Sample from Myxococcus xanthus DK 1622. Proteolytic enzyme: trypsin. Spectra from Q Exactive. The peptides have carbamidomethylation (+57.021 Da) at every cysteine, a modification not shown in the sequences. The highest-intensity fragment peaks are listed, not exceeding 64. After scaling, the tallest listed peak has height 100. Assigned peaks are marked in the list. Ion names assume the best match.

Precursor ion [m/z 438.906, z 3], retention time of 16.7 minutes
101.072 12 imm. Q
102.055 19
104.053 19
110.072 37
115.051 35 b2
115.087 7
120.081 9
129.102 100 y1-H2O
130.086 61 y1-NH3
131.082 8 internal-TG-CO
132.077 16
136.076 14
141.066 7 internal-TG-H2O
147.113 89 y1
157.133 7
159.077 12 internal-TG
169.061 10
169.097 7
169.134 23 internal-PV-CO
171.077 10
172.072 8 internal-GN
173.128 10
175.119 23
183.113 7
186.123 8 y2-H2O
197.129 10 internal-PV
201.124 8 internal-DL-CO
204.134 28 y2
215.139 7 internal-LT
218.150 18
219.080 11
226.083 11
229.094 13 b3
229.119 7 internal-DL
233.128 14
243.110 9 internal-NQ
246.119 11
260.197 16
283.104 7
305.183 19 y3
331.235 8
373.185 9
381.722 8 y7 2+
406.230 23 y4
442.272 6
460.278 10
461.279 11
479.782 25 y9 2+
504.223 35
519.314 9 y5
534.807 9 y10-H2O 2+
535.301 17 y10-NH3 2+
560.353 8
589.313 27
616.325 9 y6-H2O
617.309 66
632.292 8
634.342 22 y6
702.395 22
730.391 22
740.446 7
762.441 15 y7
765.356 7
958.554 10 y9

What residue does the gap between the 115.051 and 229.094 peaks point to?
The two peaks differ by 114.043; this matches asparagine (N), residue mass 114.043.

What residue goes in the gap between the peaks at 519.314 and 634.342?
The gap equals 115.028 and corresponds to aspartate (D), which has a residue mass of 115.027.

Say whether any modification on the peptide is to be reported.
No.

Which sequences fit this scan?
GGNQPVKDLTTGK
Estimated confidence: very strong, 99%
Looks chimeric with: RSEMIIK (2+, m/z 438.75): y2 260.20, b3 373.19, b4 504.22, b5 617.31, b6 730.39